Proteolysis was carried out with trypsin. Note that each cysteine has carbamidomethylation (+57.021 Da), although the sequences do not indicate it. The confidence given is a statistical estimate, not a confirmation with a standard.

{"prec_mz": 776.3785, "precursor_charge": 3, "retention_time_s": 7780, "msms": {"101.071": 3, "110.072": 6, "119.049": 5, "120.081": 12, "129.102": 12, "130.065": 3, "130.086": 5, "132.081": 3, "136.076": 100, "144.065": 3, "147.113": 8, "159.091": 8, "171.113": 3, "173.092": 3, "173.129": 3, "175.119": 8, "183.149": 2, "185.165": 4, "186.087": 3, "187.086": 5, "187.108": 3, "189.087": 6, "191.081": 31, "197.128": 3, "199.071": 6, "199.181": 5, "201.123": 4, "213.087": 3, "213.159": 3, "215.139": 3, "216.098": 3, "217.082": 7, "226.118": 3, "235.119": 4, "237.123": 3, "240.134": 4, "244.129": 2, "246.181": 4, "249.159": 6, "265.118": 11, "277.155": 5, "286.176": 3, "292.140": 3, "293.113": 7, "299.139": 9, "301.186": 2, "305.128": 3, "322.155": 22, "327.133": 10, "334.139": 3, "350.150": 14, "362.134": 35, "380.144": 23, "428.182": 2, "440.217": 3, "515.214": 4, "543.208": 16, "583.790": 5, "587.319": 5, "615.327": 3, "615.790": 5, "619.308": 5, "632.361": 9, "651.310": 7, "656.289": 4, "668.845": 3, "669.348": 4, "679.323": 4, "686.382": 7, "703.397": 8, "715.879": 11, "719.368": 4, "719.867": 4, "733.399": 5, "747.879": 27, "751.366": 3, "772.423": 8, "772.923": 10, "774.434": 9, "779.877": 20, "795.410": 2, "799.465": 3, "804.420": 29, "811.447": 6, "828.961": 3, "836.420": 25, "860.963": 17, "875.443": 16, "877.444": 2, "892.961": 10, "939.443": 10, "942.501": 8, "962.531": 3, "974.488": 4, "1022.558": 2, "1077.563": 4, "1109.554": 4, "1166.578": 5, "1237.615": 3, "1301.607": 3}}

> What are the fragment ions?
imm Y = 136.076, b3-H2O = 362.134, y15-CH4SO++ = 804.420, y14-CH4SO++ = 747.879, y15++ = 836.420, b3 = 380.144, y14++ = 779.877, y16-CH4SO++ = 860.963, b4 = 543.208, y7-CH4SO = 875.443, y7 = 939.443, y16++ = 892.961, y1 = 175.119, b2 = 217.082, y11++ = 651.310, a2 = 189.087, b2-H2O = 199.071, imm H = 110.072, y11-CH4SO++ = 619.308, y10++ = 615.790, y10-CH4SO++ = 583.790, y10-CH4SO = 1166.578, b5 = 656.289, a4 = 515.214, y9-CH4SO = 1109.554, y13-CH4SO++ isotope = 719.867, y5 = 679.323, y17++ = 974.488, y13-CH4SO++ = 719.368, y13++ = 751.366, y11-CH4SO = 1237.615, int YYI = 440.217, y11 = 1301.607, y5-CH4SO = 615.327, int AGP = 226.118, int GPH = 292.140, int TYY = 428.182

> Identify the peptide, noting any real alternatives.
DTYYIIGTVAGPHPYPM[+15.9949]M[+15.9949]IR
Confidence: 99%

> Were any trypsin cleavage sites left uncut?
None.

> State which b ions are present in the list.
b2, b3, b4 and b5.

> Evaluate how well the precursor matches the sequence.
With a calculated m/z of 776.3781, the error comes to +0.5 ppm.

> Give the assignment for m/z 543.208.
m/z 543.208: b4, the first 4 residues (DTYY), charge 1+.